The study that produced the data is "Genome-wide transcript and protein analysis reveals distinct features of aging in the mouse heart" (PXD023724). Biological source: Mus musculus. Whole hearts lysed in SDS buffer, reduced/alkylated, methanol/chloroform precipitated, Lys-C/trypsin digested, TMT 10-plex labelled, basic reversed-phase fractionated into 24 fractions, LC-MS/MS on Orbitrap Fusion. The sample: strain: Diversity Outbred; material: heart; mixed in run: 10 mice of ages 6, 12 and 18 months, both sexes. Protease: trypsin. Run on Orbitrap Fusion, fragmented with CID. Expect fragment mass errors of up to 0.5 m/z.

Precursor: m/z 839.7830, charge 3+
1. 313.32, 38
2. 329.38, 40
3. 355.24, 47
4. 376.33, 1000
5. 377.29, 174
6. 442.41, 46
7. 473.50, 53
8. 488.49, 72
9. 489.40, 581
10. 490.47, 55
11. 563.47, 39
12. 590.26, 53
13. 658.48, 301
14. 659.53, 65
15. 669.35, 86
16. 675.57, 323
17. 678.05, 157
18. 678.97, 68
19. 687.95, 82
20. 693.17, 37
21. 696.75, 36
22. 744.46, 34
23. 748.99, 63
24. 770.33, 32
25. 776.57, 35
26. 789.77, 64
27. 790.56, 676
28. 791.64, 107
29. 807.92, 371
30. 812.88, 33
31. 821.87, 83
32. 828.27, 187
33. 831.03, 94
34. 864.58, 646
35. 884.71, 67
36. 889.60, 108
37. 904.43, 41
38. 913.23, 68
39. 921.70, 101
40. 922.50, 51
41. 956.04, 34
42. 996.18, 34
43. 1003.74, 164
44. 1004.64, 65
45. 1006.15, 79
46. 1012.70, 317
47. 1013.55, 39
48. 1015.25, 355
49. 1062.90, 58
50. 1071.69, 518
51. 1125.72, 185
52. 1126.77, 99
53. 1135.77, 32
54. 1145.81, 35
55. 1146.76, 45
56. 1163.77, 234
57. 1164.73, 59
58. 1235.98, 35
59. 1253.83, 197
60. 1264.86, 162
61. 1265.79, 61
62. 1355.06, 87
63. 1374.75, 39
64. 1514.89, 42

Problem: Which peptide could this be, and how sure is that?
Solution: (+229.16)-VITDPEQLQTC(+57.02)NVDWLK(+229.16) - 99%

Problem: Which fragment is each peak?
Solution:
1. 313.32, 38 [none]
2. 329.38, 40 [b1]
3. 355.24, 47 [none]
4. 376.33, 1000 [y1]
5. 377.29, 174 [y1 13C]
6. 442.41, 46 [b2]
7. 473.50, 53 [none]
8. 488.49, 72 [none]
9. 489.40, 581 [y2]
10. 490.47, 55 [y2 13C]
11. 563.47, 39 [b8^2+]
12. 590.26, 53 [none]
13. 658.48, 301 [b4]
14. 659.53, 65 [b4 13C]
15. 669.35, 86 [none]
16. 675.57, 323 [y3]
17. 678.05, 157 [b10^2+]
18. 678.97, 68 [none]
19. 687.95, 82 [y9-H2O^2+]
20. 693.17, 37 [none]
21. 696.75, 36 [none]
22. 744.46, 34 [none]
23. 748.99, 63 [b11-H2O^2+]
24. 770.33, 32 [none]
25. 776.57, 35 [none]
26. 789.77, 64 [none]
27. 790.56, 676 [y4]
28. 791.64, 107 [y4 13C]
29. 807.92, 371 [none]
30. 812.88, 33 [none]
31. 821.87, 83 [none]
32. 828.27, 187 [none]
33. 831.03, 94 [none]
34. 864.58, 646 [b13^2+]
35. 884.71, 67 [b6]
36. 889.60, 108 [y5]
37. 904.43, 41 [none]
38. 913.23, 68 [b14-H2O^2+]
39. 921.70, 101 [y13-H2O^2+]
40. 922.50, 51 [none]
41. 956.04, 34 [none]
42. 996.18, 34 [none]
43. 1003.74, 164 [y6]
44. 1004.64, 65 [y6 13C]
45. 1006.15, 79 [b15-H2O^2+]
46. 1012.70, 317 [b7]
47. 1013.55, 39 [b7 13C]
48. 1015.25, 355 [b15^2+]
49. 1062.90, 58 [none]
50. 1071.69, 518 [b16^2+]
51. 1125.72, 185 [b8]
52. 1126.77, 99 [b8 13C]
53. 1135.77, 32 [none]
54. 1145.81, 35 [y7-H2O]
55. 1146.76, 45 [y7-NH3]
56. 1163.77, 234 [y7]
57. 1164.73, 59 [y7 13C]
58. 1235.98, 35 [none]
59. 1253.83, 197 [b9]
60. 1264.86, 162 [y8]
61. 1265.79, 61 [y8 13C]
62. 1355.06, 87 [none]
63. 1374.75, 39 [none]
64. 1514.89, 42 [b11]

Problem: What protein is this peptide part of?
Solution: D-2-hydroxyglutarate dehydrogenase, mitochondrial (D2hgdh, Q8CIM3), residues 92 to 108.

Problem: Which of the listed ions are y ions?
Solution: y1, y2, y3, y4, y5, y6, y7 and y8.